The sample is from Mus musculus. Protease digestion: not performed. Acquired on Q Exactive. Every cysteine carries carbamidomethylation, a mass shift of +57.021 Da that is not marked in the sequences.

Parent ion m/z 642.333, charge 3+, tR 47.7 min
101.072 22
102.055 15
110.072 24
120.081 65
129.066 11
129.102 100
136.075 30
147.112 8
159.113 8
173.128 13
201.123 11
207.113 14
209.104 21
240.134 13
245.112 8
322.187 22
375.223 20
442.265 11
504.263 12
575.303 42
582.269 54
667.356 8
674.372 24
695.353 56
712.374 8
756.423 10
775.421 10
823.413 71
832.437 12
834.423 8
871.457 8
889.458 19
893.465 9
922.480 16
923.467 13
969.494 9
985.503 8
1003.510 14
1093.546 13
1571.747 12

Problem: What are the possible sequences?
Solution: AHLMEIQVNGGTVAEKLD, confident, 99%

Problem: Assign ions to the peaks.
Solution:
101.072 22 imm. Q
102.055 15 imm. E
110.072 24 imm. H
120.081 65 n/a
129.066 11 n/a
129.102 100 n/a
136.075 30 n/a
147.112 8 n/a
159.113 8 n/a
173.128 13 TV-CO internal
201.123 11 TV internal
207.113 14 n/a
209.104 21 b2+
240.134 13 n/a
245.112 8 n/a
322.187 22 b3+
375.223 20 y3+
442.265 11 AEKL internal
504.263 12 y4+
575.303 42 y5+
582.269 54 b5+
667.356 8 a6+
674.372 24 y6+
695.353 56 b6+
712.374 8 n/a
756.423 10 n/a
775.421 10 y7+
823.413 71 b7+
832.437 12 y8+
834.423 8 n/a
871.457 8 y9-H2O+
889.458 19 y9+
893.465 9 n/a
922.480 16 b8+
923.467 13 n/a
969.494 9 n/a
985.503 8 n/a
1003.510 14 y10+
1093.546 13 b10+
1571.747 12 n/a

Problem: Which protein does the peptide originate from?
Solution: Large ribosomal subunit protein uL3 (Rpl3, P27659), residues 178 to 195.

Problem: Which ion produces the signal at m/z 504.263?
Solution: The ion y4+ accounts for m/z 504.263: the last 4 residues (EKLD), charge 1+.

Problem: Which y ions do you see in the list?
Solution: y3, y4, y5, y6, y7, y8, y9 and y10.